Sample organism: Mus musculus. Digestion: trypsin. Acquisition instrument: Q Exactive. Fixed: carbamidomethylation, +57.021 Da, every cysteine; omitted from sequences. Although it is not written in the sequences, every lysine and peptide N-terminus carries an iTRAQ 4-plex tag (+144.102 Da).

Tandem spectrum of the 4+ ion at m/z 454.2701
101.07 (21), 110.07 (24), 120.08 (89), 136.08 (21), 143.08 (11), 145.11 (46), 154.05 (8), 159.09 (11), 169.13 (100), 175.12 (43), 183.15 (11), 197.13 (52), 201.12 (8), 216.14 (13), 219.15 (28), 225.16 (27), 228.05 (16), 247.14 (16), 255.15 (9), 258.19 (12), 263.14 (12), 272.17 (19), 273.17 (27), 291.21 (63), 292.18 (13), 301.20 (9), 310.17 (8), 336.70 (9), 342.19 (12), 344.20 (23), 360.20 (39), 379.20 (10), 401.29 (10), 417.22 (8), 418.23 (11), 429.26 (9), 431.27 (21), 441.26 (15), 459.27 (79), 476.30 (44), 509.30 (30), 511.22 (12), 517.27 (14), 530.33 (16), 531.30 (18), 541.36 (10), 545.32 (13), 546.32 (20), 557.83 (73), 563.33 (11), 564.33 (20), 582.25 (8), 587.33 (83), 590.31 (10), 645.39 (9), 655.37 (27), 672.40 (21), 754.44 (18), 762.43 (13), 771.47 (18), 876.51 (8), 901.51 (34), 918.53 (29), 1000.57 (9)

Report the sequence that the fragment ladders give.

Precursor: m/z 454.2701; charge: 4+; neutral mass: 1813.051 Da.

Series: y; read from: C-terminus; start: water plus a proton (19.018):
y1 175.12: +156.10 = R
y2 272.17: +97.05 = P
y4 541.36: +269.19 = maybe L/I + R; order not shown
y5 672.40: +131.04 = M
y6 771.47: +99.07 = V
y7 918.53: +147.06 = F
Going from the last y ion to the whole peptide (MH+): 895.53 = a gap (residues unknown)

b ions, from the N-terminus, starting at a proton (1.007):
b1 273.17: +272.16 = Q with the terminal +144.10
b2 360.20: +87.03 = S
b3 459.27: +99.07 = V
b4 587.33: +128.06 = Q

From b 587.33, y 918.53 and the neutral mass: 309.21 = a gap (residues unknown)

These singly charged ions give only part of the sequence: QSVQ<309.21>FVM<269.19>PR.

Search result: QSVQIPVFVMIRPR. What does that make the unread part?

The gap of 309.21 is IPV, calculated 309.205.
The gap of 269.19 is IR, calculated 269.185.
Its calculated mass is 1813.052 Da, and the precursor gives 1813.051.

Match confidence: confident, 99%
Matched peaks: 175.12 = y1; 272.17 = y2; 541.36 = y4; 672.40 = y5; 336.70 = y5^2; 771.47 = y6; 918.53 = y7; 509.30 = y8^2; 557.83 = y9^2; 273.17 = b1; 360.20 = b2; 459.27 = b3; 587.33 = b4; 255.15 = y2-17; 655.37 = y5-17; 754.44 = y6-17; 901.51 = y7-17; 1000.57 = y8-17; 342.19 = b2-18; 441.26 = b3-18; 431.27 = a3; 169.13 = int PV-28; 197.13 = int PV; 219.15 = int VF-28; 247.14 = int VF; 344.20 = int PVF; 101.07 = Imm-Q; 120.08 = Imm-F; 145.11 = cleaved tag